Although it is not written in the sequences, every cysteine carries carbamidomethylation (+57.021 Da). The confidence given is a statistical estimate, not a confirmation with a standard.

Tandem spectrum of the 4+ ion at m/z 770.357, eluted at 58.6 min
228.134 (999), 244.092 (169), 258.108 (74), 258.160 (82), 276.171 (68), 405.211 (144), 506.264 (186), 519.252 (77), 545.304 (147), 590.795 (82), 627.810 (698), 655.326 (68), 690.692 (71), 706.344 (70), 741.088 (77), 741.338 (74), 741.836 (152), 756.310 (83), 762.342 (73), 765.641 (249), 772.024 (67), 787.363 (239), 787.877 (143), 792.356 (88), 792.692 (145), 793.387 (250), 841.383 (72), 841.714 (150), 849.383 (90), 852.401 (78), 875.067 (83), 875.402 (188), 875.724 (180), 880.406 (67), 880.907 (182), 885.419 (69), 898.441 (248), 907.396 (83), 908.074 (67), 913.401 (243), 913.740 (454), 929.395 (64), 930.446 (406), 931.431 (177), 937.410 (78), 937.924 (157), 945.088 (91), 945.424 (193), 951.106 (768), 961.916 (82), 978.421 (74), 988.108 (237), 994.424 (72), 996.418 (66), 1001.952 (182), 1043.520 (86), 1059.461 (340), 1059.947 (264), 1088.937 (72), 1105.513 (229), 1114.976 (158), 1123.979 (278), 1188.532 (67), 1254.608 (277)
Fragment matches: 706.344 is y6; 793.387 is y7; 930.446 is y8; 1043.520 is y9; 590.795 is y10^2+; 655.326 is y11^2+; 787.363 is y13^2+; 880.406 is y15^2+; 937.924 is y16^2+; 1059.461 is y18^2+; 1123.979 is y19^2+; 792.356 is y20^3+; 841.383 is y21^3+; 875.067 is y22^3+; 913.401 is y23^3+; 951.106 is y24^3+; 228.134 is b2; 929.395 is y16-NH3^2+; 1114.976 is y19-H2O^2+; 244.092 is internal EN; 276.171 is internal FK; 405.211 is internal FKE; 506.264 is internal TFKE; 519.252 is internal FKEN; 792.692 is y20^3+ 13C; 841.714 is y21^3+ 13C; 875.402 is y22^3+ 13C; 913.740 is y23^3+ 13C
Match: VQIDTFKENEN[Deamidated]GEYTEHLHSASCQIK (fairly confident, 85%); or VQIDTFKEN[Deamidated]ENGEYTEHLHSASCQIK (doubtful, 10%)
Explained intensity: 54%
Precursor neutral mass: 3077.399 Da
Order taken from the database: V1-Q2, N9-E10, G12-E13, Y14-T15, A21-K26

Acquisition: Taxonomy: Homo sapiens. Conditions of this sample: strain: K562; treatment: none (nuclear proteome); extract: nuclear extract, FASP digest; method: label-free, SAX fractionation; fraction: SAX pH 4. Proteolytic enzyme: trypsin. Fragmentation technique: HCD.